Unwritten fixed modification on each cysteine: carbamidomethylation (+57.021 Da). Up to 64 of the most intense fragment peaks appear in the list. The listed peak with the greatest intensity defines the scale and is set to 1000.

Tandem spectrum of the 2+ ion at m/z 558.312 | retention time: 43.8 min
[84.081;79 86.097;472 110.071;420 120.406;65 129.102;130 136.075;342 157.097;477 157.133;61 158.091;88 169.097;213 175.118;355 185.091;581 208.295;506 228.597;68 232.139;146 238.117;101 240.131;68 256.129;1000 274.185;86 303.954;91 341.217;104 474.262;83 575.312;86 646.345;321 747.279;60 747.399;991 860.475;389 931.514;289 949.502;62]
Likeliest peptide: SPAITATLEGR (near certain)
Calculated monoisotopic mass: 1114.5982 Da
Bonds covered: 8 of 10
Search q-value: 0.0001
Organism: Felis catus
Precursor neutral mass: 1114.609 Da
Peak identities: 86.097 (imm(L/I)); 157.097 (a2); 158.091 (y1-NH3); 169.097 (internal PA); 175.118 (y1); 185.091 (b2); 232.139 (y2); 238.117 (b3-H2O); 256.129 (b3); 474.262 (y4); 575.312 (y5); 646.345 (y6); 747.399 (y7); 860.475 (y8); 931.514 (y9)

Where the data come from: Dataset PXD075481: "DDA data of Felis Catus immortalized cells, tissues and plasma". Sample organism: Felis catus. Conditions of this sample: material: brain tissue; health: healthy. Digestion of the proteins employed trypsin. Fragment spectra were generated by HCD and measured on Q Exactive HF.